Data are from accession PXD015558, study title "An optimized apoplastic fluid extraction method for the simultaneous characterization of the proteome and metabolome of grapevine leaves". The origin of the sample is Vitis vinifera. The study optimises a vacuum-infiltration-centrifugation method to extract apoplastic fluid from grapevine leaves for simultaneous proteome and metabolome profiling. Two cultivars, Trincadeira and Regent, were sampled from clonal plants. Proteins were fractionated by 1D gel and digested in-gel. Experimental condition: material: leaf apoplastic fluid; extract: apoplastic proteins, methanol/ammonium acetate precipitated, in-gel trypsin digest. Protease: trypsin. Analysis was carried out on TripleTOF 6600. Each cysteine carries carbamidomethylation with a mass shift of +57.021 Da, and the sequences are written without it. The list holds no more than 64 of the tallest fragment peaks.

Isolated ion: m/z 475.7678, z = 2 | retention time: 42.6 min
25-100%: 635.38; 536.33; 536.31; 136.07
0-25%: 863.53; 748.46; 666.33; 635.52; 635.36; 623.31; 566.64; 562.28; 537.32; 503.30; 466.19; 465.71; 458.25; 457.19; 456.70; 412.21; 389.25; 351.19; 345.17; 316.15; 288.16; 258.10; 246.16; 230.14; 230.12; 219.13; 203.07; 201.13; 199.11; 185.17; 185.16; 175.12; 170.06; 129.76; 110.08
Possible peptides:
- SDLVFTLR, probability 0.99
Modifications: none
Theoretical neutral mass: 949.5233 Da
Bond coverage: 6 of 7
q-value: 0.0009
Fragment annotation:
536.31 y4
635.38 y5
316.15 b3
537.32 y4 M+1
175.12 y1
288.16 a3
748.46 y6
203.07 b2
389.25 y3
562.28 b5
863.53 y7